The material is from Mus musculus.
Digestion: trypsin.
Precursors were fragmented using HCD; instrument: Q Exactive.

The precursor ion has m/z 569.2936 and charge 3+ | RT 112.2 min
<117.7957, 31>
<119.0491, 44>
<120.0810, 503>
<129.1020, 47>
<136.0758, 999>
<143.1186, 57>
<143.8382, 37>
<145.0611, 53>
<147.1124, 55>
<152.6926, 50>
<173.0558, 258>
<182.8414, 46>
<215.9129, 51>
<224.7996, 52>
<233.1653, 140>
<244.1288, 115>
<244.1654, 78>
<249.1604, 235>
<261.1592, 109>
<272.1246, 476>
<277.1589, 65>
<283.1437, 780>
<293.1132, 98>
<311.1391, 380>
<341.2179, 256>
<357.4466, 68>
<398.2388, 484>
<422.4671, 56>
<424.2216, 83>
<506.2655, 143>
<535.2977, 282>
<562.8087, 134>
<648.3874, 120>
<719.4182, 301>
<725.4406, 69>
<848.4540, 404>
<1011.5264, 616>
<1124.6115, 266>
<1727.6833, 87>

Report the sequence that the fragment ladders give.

At charge 3+, a precursor m/z of 569.2936 gives a neutral mass of 1704.859 Da.

For the y series, read from the C-terminus and start from water plus a proton (19.018):
y1 147.1124: +128.0946 = K
y2 244.1654: +97.0530 = P
y3 341.2179: +97.0525 = P
y4 398.2388: +57.0209 = G
y5 535.2977: +137.0589 = H
y6 648.3874: +113.0897 = L/I
y7 719.4182: +71.0308 = A
y8 848.4540: +129.0358 = E
y9 1011.5264: +163.0724 = Y
y10 1124.6115: +113.0851 = L/I
Whole peptide (MH+) minus the last y ion: 581.25 = unidentified residues

Stepping through the b ions from the N-terminus, beginning from a proton (1.007):
b2 173.0558: +172.0485 = a gap that could be D + G
b3 272.1246: +99.0688 = V

Across the two ladders, b 272.1246 to the complement of y 1124.6115: 310.14 = a gap that could be F + Y

These steps get as far as [172.0485]V[310.14]LYEALHGPPK, leaving the gaps open. Mass does not tell L from I, so L stands for either.

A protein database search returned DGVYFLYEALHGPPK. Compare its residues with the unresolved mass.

172.0485 Da is DG, whose residues add up to 172.048.
310.14 Da is YF, whose residues add up to 310.132.
Peptide mass: 1704.851 Da (calculated).

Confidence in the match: 0.99
Fragment matches: 120.0810 (Imm-F); 129.1020 (y1-18); 136.0758 (Imm-Y); 145.0611 (a2); 147.1124 (y1); 173.0558 (b2); 233.1653 (int(FL-28)); 244.1288 (a3); 244.1654 (y2); 261.1592 (int(FL)); 272.1246 (b3); 283.1437 (int(YF-28)); 293.1132 (int(YE)); 311.1391 (int(YF)); 341.2179 (y3); 398.2388 (y4); 424.2216 (int(YFL)); 506.2655 (y9(2+)); 535.2977 (y5); 562.8087 (y10(2+)); 648.3874 (y6); 719.4182 (y7); 848.4540 (y8); 1011.5264 (y9); 1124.6115 (y10)